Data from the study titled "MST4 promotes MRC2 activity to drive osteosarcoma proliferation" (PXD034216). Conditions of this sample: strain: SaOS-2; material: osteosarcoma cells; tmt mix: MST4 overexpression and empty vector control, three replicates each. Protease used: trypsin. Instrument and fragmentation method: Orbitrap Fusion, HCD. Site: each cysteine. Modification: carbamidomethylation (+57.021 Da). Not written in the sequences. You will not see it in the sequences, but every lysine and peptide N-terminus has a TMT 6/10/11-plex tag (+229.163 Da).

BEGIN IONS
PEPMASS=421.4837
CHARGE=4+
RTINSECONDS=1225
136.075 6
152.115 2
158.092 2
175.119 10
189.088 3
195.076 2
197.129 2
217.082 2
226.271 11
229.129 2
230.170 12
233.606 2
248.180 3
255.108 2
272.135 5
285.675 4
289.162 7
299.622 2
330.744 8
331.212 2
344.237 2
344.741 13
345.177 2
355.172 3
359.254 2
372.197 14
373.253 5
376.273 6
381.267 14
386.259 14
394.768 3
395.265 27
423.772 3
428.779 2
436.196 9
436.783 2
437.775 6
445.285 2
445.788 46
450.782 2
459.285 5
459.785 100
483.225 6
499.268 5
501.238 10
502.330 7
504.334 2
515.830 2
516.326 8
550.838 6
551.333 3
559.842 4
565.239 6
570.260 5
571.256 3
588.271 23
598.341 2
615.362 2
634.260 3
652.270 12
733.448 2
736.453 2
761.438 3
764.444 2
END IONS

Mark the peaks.
y1 +R: 175.119
y2 +N: 289.162
y3 +M[+15.9949]: 436.196
y4 +E: 565.239
y5 +S: 652.270
b2²⁺ +TK: 344.741
b3²⁺ +T: 395.265
b4²⁺ +E: 459.785
b5²⁺ +I: 516.326
b6²⁺ +S: 559.842
y1-NH3: 158.092
y2-NH3: 272.135
y3-CH4SO: 372.197
y4-CH4SO: 501.238
y5-CH4SO: 588.271
y5-H2O: 634.260
b3-H2O²⁺: 386.259
b4-H2O²⁺: 450.782
b6-H2O²⁺: 550.838
b6-NH3²⁺: 551.333
b7-H2O²⁺: 615.362
SE-CO internal: 189.088
SE internal: 217.082
intact tag: 230.170

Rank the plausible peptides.
1. TKTEISEM[+15.9949]NR | almost certain, 99%

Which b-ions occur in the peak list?
b2, b3, b4, b5 and b6.

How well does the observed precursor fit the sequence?
m/z calculated: 421.4841. Resulting error: -1.1 ppm.

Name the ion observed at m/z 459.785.
m/z 459.785 = b4²⁺; the first 4 residues (TKTE), charge 2+.